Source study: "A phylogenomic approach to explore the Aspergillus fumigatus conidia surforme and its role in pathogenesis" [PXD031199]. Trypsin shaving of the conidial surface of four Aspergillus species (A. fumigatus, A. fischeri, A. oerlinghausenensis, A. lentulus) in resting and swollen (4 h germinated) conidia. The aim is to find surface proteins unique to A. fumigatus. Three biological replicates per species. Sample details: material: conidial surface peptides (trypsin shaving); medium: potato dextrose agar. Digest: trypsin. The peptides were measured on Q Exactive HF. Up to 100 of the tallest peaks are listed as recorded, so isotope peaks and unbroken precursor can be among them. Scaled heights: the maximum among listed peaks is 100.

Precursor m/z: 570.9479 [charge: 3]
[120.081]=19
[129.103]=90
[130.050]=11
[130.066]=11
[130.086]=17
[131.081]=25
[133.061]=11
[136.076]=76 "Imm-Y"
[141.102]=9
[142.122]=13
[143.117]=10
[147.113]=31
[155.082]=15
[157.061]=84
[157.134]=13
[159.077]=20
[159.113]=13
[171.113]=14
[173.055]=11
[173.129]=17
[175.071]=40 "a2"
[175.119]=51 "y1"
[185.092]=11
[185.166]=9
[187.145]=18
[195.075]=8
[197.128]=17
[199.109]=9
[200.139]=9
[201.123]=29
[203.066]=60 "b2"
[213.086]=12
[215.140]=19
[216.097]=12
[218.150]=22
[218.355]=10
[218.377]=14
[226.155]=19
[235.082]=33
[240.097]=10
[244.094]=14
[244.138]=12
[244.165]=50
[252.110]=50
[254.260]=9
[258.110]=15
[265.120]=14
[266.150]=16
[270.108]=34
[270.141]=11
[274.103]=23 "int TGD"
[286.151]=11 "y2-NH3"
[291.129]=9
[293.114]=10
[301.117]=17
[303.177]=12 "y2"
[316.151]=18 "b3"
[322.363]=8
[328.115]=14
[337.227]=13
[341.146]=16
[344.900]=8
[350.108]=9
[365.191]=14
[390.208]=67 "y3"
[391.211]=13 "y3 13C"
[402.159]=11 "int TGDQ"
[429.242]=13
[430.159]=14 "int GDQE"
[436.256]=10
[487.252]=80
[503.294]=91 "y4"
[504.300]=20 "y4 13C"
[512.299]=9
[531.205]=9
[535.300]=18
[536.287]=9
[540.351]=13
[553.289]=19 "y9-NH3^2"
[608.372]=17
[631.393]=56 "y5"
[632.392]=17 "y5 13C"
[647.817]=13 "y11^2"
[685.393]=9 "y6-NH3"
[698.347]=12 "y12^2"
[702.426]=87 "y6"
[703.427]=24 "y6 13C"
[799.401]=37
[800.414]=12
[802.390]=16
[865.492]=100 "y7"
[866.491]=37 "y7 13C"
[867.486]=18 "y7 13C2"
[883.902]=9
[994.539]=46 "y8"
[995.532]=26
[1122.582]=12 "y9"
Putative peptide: SDLTGDQEYAKLSQR [almost certain]
Modifications: none
Elemental formula: C71H115N21O28
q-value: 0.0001
Order not shown by the fragments: S1-D2, G5-D6